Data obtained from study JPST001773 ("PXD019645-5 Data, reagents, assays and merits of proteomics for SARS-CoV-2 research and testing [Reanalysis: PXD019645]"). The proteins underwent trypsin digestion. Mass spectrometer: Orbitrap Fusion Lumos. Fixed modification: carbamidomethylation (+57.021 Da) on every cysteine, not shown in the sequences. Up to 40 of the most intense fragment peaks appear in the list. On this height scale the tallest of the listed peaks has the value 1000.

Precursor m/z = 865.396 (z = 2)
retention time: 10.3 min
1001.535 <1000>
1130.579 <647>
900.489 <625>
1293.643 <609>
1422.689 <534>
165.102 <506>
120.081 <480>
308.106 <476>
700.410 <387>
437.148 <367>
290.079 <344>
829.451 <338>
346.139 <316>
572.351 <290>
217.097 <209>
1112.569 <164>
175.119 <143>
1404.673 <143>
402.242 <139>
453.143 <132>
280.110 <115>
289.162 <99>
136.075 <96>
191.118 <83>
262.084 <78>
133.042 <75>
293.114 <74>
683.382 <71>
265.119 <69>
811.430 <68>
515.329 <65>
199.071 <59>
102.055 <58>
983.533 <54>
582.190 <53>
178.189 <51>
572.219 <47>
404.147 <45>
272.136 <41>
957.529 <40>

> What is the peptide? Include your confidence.
FCEYETAEQGLLNR (confidence 0.99)

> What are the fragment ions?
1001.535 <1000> y_9
1130.579 <647> y_10
900.489 <625> y_8
1293.643 <609> y_11
1422.689 <534> y_12
165.102 <506> n/a
120.081 <480> imm. F
308.106 <476> b_2
700.410 <387> y_6
437.148 <367> b_3
290.079 <344> int. CE
829.451 <338> y_7
346.139 <316> n/a
572.351 <290> y_5
217.097 <209> n/a
1112.569 <164> y_10-18
175.119 <143> y_1
1404.673 <143> y_12-18
402.242 <139> y_3
453.143 <132> int. CEY
280.110 <115> a_2
289.162 <99> y_2
136.075 <96> imm. Y
191.118 <83> n/a
262.084 <78> int. CE-28
133.042 <75> imm. C(cam)
293.114 <74> int. EY
683.382 <71> y_6-17
265.119 <69> int. EY-28
811.430 <68> n/a
515.329 <65> y_4
199.071 <59> n/a
102.055 <58> imm. E
983.533 <54> y_9-18
582.190 <53> n/a
178.189 <51> n/a
572.219 <47> n/a
404.147 <45> n/a
272.136 <41> y_2-17
957.529 <40> n/a